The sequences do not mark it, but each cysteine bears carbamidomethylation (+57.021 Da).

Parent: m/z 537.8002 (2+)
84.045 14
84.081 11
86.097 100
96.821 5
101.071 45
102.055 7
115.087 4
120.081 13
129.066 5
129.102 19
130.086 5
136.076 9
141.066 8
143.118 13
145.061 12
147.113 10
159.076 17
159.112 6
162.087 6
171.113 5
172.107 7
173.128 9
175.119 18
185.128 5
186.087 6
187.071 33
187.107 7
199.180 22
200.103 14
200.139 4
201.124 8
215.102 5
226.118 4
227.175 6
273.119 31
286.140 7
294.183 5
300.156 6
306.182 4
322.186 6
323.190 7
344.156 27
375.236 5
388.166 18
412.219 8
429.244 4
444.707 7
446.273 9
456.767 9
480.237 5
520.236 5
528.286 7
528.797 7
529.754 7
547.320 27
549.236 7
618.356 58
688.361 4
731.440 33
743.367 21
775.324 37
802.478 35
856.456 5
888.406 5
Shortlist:
1. SGQALATATVR [firm, 99%]
Molecular formula: C44H79N15O16 | Calculated monoisotopic mass: 1073.5829 Da | Explained intensity: 55% | Cleavages seen: 8 of 10 | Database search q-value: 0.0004 | Measured neutral mass: 1073.586 Da | Order taken from the database: S1-G2, T9-V10
What each peak is:
y1 175.119
y3 375.236
y4 446.273
y5 547.320
y6 618.356
y7 731.440
y8 802.478
b2 145.061
b3 273.119
b4 344.156
y4-17 429.244
y9-18^2+ 456.767
precursor-18^2+ 528.797
internal QA-28 172.107
internal TV-28 173.128
internal AL 185.128
internal GQ 186.087
internal QA 200.103
internal TV 201.124
imm. Q-17 84.045
imm. L/I 86.097
imm. Q 101.071

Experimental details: Recorded for this sample: organism: Synechococcus; treatment: cyanophage infection. The proteins had been digested by trypsin. MS/MS on Q Exactive, fragmentation by HCD.